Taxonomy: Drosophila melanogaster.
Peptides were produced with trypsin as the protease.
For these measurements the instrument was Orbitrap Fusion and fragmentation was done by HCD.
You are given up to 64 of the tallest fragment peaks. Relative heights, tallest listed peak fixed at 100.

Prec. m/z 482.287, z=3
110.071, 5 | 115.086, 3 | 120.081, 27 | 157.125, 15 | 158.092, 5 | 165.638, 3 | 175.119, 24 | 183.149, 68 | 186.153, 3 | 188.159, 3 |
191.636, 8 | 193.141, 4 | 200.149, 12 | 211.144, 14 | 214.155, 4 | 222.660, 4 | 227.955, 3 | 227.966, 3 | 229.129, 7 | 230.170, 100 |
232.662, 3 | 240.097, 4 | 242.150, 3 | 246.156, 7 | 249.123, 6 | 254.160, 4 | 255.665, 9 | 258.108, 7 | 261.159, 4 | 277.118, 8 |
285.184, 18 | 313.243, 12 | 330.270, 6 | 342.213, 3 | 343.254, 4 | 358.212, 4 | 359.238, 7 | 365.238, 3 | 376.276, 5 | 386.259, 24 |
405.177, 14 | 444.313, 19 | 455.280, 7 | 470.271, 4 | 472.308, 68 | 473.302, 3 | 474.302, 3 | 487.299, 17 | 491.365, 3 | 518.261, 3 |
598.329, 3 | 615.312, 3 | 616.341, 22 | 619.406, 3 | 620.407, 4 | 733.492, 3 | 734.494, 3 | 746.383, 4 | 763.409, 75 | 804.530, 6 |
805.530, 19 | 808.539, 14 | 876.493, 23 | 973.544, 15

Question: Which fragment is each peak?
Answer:
  120.081 immonium F
  158.092 y(1)-NH3+
  175.119 y(1)+
  183.149 internal PI-CO
  211.144 internal PI
  214.155 internal QI-CO
  229.129 y(2)-NH3+
  230.170 whole tag
  240.097 internal EQ-H2O
  242.150 internal QI
  246.156 y(2)+
  249.123 internal FE-CO
  258.108 internal EQ
  261.159 internal IF
  277.118 internal FE
  285.184 b(3)++
  342.213 y(3)-NH3+
  358.212 internal PIF
  359.238 y(3)+
  405.177 internal FEQ
  444.313 a(2)+
  455.280 b(2)-NH3+
  470.271 y(4)-NH3+
  472.308 b(2)+
  487.299 y(4)+
  518.261 internal IFEQ
  598.329 y(5)-H2O+
  615.312 internal PIFEQ
  616.341 y(5)+
  746.383 y(6)-NH3+
  763.409 y(6)+
  876.493 y(7)+
  973.544 y(8)+

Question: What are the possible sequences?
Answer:
1. NK[+229.1629]PIFEQIAR [0.99]